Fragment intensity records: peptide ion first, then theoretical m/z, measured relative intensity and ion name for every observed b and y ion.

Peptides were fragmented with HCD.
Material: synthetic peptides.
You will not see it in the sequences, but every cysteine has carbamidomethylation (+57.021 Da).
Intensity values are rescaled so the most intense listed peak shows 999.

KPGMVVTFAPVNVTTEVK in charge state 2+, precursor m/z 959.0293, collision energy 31
147.1128	387	y1
226.1550	327	b2
246.1812	513	y2
283.1765	104	b3
375.2238	167	y3
414.2169	243	b4
476.2715	334	y4
513.2853	595	b5
514.7835	80	b10²⁺
564.3177	126	b11²⁺
577.3192	404	y5
612.3538	541	b6
621.3392	412	b12²⁺
670.8734	522	b13²⁺
676.3876	91	y6
713.4014	339	b7
721.3972	106	b14²⁺
790.4305	147	y7
860.4698	323	b8
885.9766	50	b17²⁺
894.9819	194	y17²⁺
931.5070	999	b9
986.5517	813	y9
1057.5887	455	y10
1127.6282	237	b11
1204.6572	362	y11
1241.6711	229	b12
1305.7048	531	y12
1340.7395	183	b13
1404.7733	391	y13
1503.8417	113	y14
1691.9037	74	y16

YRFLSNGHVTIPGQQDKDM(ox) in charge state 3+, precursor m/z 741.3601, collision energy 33
166.0532	414	y1
281.0802	79	y2
409.1751	190	y3
467.7004	395	y8²⁺
488.2434	575	b8²⁺
524.2021	110	y4
537.7776	249	b9²⁺
588.3015	344	b10²⁺
644.8435	109	b11²⁺
837.3407	128	y7
838.4206	197	b7
934.3935	999	y8
975.4796	113	b8
1047.4775	89	y9
1148.5253	89	y10
1288.6797	87	b11

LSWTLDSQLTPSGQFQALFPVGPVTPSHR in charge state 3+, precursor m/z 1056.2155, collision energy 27
175.1190	57	y1
201.1234	22	b2
387.2027	45	b3
397.2194	17	y7²⁺
425.7301	52	y8²⁺
475.2643	14	y9²⁺
488.2504	150	b4
496.2627	171	y4
523.7907	436	y10²⁺
597.3104	300	y5
597.3250	300	y11²⁺
601.3344	43	b5
653.8669	15	y12²⁺
689.3855	21	y13²⁺
753.4148	12	y14²⁺
793.4315	175	y7
803.3934	29	b7
826.9490	21	y15²⁺
850.4530	331	y8
919.4890	28	y17²⁺
931.4520	192	b8
949.5214	66	y9
963.0051	17	y18²⁺
1011.5314	719	y19²⁺
1044.5360	124	b9
1046.5741	999	y10
1062.0553	402	y20²⁺
1118.5973	241	y21²⁺
1145.5837	123	b10
1182.6266	104	y22²⁺
1193.6426	301	y11
1226.1426	193	y23²⁺
1283.6561	309	y24²⁺
1306.7267	94	y12
1340.1981	159	y25²⁺
1377.7638	71	y13
1390.7219	94	y26²⁺
1505.8223	28	y14
1514.7485	16	b14
1652.8907	13	y15
1661.8170	13	b15

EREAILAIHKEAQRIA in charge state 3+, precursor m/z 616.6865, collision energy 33
203.1390	24	y2
286.1510	35	b2
356.7030	39	b6²⁺
359.2401	43	y3
392.2216	45	b7²⁺
408.2403	271	y7²⁺
476.7698	857	y8²⁺
486.2307	39	b4
487.2987	59	y4
517.2931	230	b9²⁺
533.3118	82	y9²⁺
558.3358	395	y5
568.8304	55	y10²⁺
581.3406	421	b10²⁺
599.3148	175	b5
625.3724	76	y11²⁺
645.8619	211	b11²⁺
681.3804	31	b12²⁺
687.3784	997	y6
712.3988	159	b6
717.4330	41	y13²⁺
781.9543	77	y14²⁺
783.4359	703	b7
815.4734	999	y7
896.5200	887	b8
952.5323	338	y8
1033.5789	134	b9

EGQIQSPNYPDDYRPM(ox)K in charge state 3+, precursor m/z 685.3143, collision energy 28
147.1128	102	y1
315.1299	487	b3
428.2140	147	b4
519.2397	373	y8²⁺
556.2725	105	b5
600.7713	149	y9²⁺
643.3046	103	b6
657.7928	87	y10²⁺
706.3192	961	y11²⁺
710.3654	152	y5
749.8352	999	y12²⁺
813.8645	362	y13²⁺
825.3923	146	y6
854.4003	109	b8
870.4065	373	y14²⁺
1037.4720	664	y8
1411.6311	101	y11

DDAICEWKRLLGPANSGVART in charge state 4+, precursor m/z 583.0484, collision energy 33
120.0655	319	y1
223.6397	51	y4²⁺
231.0612	434	b2
276.1666	48	y2
295.6665	54	y6²⁺
302.0983	480	b3
347.2037	999	y3
415.1823	98	b4
446.2722	433	y4
503.2936	826	y5
575.2130	30	b5
590.3256	500	y6
609.6333	33	b16³⁺
639.0037	67	y17³⁺
656.3782	39	y13²⁺
676.6984	69	y18³⁺
700.3774	132	y19³⁺
704.3686	131	y7
729.3639	120	b12²⁺
775.4057	74	y8
813.4089	191	b14²⁺
870.4303	254	b15²⁺
929.4799	44	y10

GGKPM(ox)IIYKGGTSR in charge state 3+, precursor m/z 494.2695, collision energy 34
115.0502	18	b2
175.1190	92	y1
182.1030	10	y3²⁺
243.1452	58	b3
244.1203	29	b5²⁺
262.1510	18	y2
300.6623	14	b6²⁺
303.1719	139	y6²⁺
340.1979	15	b4
357.2044	8	b7²⁺
363.1987	24	y3
384.7036	84	y7²⁺
420.2201	102	y4
441.2456	43	y8²⁺
477.2416	999	y5
487.2333	96	b5
497.7876	64	y9²⁺
502.7835	4	b9²⁺
531.2943	10	b10²⁺
559.8050	7	b11²⁺
571.3054	88	y10²⁺
600.3174	177	b6
605.3365	304	y6
619.8317	646	y11²⁺
683.8792	13	y12²⁺
712.3900	4	y13²⁺
713.4014	79	b7
768.3999	316	y7
876.4648	35	b8
881.4839	112	y8
994.5680	92	y9
1141.6034	8	y10

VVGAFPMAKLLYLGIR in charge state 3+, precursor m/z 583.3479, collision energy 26
175.1190	3	y1
199.1441	110	b2
256.1656	17	b3
288.2030	1	y2
311.1896	1	y5²⁺
327.2027	11	b4
345.2245	12	y3
367.7316	1	y6²⁺
451.2519	1	b9²⁺
458.3085	11	y4
474.2711	7	b5
488.3211	2	y8²⁺
507.7939	2	b10²⁺
523.8397	2	y9²⁺
564.3359	1	b11²⁺
589.3599	4	y10²⁺
621.3719	27	y5
637.8863	160	y11²⁺
645.8676	1	b12²⁺
702.4096	2	b13²⁺
711.4205	82	y12²⁺
734.4559	15	y6
746.9391	28	y13²⁺
773.4014	2	b8
775.4498	999	y14²⁺
824.9840	115	y15²⁺
847.5400	16	y7
901.4964	3	b9
975.6349	9	y8
1014.5805	3	b10
1046.6721	5	y9
1127.6646	2	b11
1177.7125	2	y10
1274.7654	11	y11
1290.7279	1	b12

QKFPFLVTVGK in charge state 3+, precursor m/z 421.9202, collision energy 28
147.1128	114	y1
204.1343	563	y2
251.1446	25	b4²⁺
252.1630	111	y5²⁺
303.2027	404	y3
324.6788	84	b5²⁺
381.2209	88	b6²⁺
404.2504	975	y4
430.7657	29	y8²⁺
501.2820	91	b4
503.3188	999	y5
616.4028	440	y6
648.3504	165	b5
761.4344	144	b6
763.4713	47	y7
860.5240	98	y8

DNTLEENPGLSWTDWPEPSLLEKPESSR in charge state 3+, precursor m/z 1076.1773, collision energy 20
175.1190	20	y1
230.0771	252	b2
331.1248	561	b3
349.1830	32	y3
352.1903	33	y6²⁺
444.2089	298	b4
473.2536	110	y8²⁺
573.2515	308	b5
575.2784	176	y5
621.8381	413	y11²⁺
686.3594	39	y12²⁺
702.2941	239	b6
734.8857	597	y13²⁺
816.3370	322	b7
827.9254	237	y14²⁺
832.4159	59	y7
885.4388	97	y15²⁺
913.3898	42	b8
935.9627	154	y16²⁺
945.5000	56	y8
1029.0023	202	y17²⁺
1072.5184	411	y18²⁺
1083.4952	150	b10
1129.0604	61	y19²⁺
1157.5712	125	y20²⁺
1170.5273	50	b11
1206.0975	999	y21²⁺
1242.6688	65	y11
1263.1190	304	y22²⁺
1327.6403	209	y23²⁺
1375.1532	25	b24²⁺
1392.1616	226	y24²⁺
1448.7036	61	y25²⁺
1468.7642	58	y13
1572.6813	21	b14
1654.8435	47	y14
1758.7606	36	b15

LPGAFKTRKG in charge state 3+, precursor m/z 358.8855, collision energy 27
204.1343	13	y2
211.1441	11	b2
231.1452	9	y4²⁺
295.1927	16	y5²⁺
339.2027	2	b4
360.2354	15	y3
368.7269	59	y6²⁺
404.2454	72	y7²⁺
432.7561	414	y8²⁺
461.2831	111	y4
481.2825	999	y9²⁺
486.2711	1	b5
589.3780	71	y5
736.4464	51	y6
807.4835	24	y7
864.5050	56	y8

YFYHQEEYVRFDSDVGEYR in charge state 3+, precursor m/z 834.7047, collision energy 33
175.1190	263	y1
311.1390	401	b2
338.1823	469	y2
524.2463	65	y4
623.3148	588	y5
739.3198	44	b5
753.3546	206	y12²⁺
817.8759	210	y13²⁺
825.3737	297	y7
882.3972	511	y14²⁺
882.8863	351	b13²⁺
940.3997	170	b14²⁺
940.4007	170	y8
946.4265	999	y15²⁺
1014.9559	863	y16²⁺
1096.4875	519	y17²⁺

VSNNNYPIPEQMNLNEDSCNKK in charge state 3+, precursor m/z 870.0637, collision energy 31
147.1128	76	y1
187.1077	89	b2
275.2078	66	y2
415.1936	62	b4
529.2365	61	b5
636.3134	196	y5
692.2998	135	b6
740.8296	108	y12²⁺
751.3403	153	y6
853.8773	999	y14²⁺
880.3829	69	y7
902.4366	48	b8
958.9457	224	y16²⁺
994.4258	227	y8
1107.5099	127	y9
1221.5529	153	y10
1352.5933	92	y11

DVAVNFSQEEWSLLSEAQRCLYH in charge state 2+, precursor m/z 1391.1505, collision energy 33
156.0768	829	y1
215.1026	339	b2
286.1397	999	b3
319.1401	382	y2
385.2082	295	b4
432.2242	105	y3
499.2511	176	b5
592.2548	80	y4
646.3195	287	b6
733.3515	75	b7
748.3559	164	y5
876.4145	134	y6
947.4516	237	y7
990.4527	116	b9
1068.4944	86	y17²⁺
1076.4941	118	y8
1119.4952	64	b10
1142.0286	83	y18²⁺
1163.5262	347	y9
1199.0500	102	y19²⁺
1276.6102	169	y10
1305.5746	44	b11
1389.6943	69	y11
1476.7263	134	y12